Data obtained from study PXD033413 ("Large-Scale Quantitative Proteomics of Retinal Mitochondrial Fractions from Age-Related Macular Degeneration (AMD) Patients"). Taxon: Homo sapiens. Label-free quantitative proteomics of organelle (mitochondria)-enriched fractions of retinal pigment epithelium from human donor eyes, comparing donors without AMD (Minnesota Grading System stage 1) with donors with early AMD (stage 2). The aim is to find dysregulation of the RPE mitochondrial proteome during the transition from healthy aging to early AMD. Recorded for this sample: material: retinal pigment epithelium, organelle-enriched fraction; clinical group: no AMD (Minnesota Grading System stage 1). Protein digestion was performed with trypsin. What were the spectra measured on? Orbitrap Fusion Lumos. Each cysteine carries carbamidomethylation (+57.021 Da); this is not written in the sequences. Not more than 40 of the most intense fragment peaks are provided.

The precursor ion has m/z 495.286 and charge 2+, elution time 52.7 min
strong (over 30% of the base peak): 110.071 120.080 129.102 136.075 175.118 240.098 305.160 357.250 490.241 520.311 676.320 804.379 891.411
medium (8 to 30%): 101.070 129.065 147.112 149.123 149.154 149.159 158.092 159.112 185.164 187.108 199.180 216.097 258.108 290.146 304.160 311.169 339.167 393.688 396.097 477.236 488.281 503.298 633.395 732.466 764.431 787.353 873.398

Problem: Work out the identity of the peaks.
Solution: y1 (147.112) | y3 (357.250) | y4 (520.311) | y5 (633.395) | y6 (732.466) | b2 (258.108) | y1-H2O (129.102) | b2-H2O (240.098) | b3-H2O (339.167) | imm. Q (101.070) | imm. Y (136.075)

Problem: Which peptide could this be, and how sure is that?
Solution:
- EQVIYPLK | 0.99

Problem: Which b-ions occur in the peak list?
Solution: b2.